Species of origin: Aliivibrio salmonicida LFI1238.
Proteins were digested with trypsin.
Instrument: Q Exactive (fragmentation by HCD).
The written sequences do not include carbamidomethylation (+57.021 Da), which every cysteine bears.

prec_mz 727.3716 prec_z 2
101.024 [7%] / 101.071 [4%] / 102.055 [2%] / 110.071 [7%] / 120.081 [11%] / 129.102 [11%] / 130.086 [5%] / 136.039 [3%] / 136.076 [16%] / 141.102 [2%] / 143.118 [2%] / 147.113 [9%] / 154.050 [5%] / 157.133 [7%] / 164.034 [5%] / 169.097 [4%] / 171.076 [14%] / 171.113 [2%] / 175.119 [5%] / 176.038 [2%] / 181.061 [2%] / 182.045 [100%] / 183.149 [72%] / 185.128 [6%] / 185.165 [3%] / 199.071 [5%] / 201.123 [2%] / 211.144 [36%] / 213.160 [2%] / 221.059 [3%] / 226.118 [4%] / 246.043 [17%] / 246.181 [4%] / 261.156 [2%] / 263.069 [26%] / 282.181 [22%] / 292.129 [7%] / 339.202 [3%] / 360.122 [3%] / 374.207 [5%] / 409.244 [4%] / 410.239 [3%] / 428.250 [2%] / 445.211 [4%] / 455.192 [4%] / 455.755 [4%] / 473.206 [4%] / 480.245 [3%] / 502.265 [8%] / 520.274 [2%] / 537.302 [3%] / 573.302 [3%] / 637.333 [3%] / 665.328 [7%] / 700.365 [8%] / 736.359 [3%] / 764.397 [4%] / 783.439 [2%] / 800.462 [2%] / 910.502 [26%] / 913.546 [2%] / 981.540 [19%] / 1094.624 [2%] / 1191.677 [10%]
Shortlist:
1) DM[Oxidation]PIAPIYQYVK, 0.99
Monoisotopic mass: 1452.7323 Da; Precursor error: -2.5 ppm; Intensity explained: 38%; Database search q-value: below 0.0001; From protein: Oligopeptide transport system permease protein B (oppA, B6EH49); Species: Aliivibrio salmonicida
Fragment matches: 263.069 (b_2) | 910.502 (y_7) | 282.181 (internal PIA) | 981.540 (y_8) | 136.076 (imm(Y)) | 129.102 (y_1-18) | 1191.677 (y_10) | 147.113 (y_1) | 502.265 (internal PIYQ) | 700.365 (y_5) | 665.328 (internal PIYQY) | 199.071 (b_2-64) | 130.086 (y_1-17) | 374.207 (internal PIY) | 409.244 (y_3) | 455.192 (b_4-18) | 445.211 (a_4) | 101.071 (imm(Q)) | 764.397 (internal PIYQYV) | 473.206 (b_4) | 246.181 (y_2) | 455.755 (y_7^2+) | 537.302 (y_4) | 480.245 (b_5-64) | 360.122 (b_3) | 1094.624 (y_9) | 520.274 (y_4-17)